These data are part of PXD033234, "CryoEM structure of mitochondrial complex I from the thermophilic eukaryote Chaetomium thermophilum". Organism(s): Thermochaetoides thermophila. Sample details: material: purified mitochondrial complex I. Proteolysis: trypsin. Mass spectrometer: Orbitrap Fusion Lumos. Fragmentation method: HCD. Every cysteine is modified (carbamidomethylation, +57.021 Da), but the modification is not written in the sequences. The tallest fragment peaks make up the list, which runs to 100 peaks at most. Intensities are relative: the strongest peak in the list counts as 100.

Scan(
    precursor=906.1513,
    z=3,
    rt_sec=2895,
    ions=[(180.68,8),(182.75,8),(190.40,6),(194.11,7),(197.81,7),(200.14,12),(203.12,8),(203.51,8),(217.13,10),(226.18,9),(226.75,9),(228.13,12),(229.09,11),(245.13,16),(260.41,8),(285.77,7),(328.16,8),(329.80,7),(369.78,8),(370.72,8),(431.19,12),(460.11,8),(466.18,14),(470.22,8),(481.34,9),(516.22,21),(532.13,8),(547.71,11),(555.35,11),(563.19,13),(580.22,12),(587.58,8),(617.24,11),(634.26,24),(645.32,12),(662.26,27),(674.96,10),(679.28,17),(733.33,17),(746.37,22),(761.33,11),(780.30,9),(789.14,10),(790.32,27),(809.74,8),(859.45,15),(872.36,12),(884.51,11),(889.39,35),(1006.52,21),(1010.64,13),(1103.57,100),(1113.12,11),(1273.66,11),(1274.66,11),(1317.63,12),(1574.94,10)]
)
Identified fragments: {"645.32": "y7", "746.37": "y8 +T", "859.45": "y9 +I", "1006.52": "y10 +F", "1103.57": "y11 +P", "200.14": "b2 +AK", "555.35": "b5 +IEL", "1273.66": "b12", "1274.66": "b12 isotope"}
Assignment: AKIELSSSLQTDINLPFITADASGPK (fairly high)
Modifications: none
Theoretical neutral mass: 2715.4331 Da
Mass error: -0.4 ppm
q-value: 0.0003
Source protein: Iron-sulfur cluster biogenesis chaperone, mitochondrial (CTHT_0033740, G0S5V3)
Residues: 303-328
Organism: Chaetomium thermophilum
Neutral mass: 2715.432 Da
Stretches of unproven order: A1-K2, I3-L5, S6-D12, I13-L15, A20-K26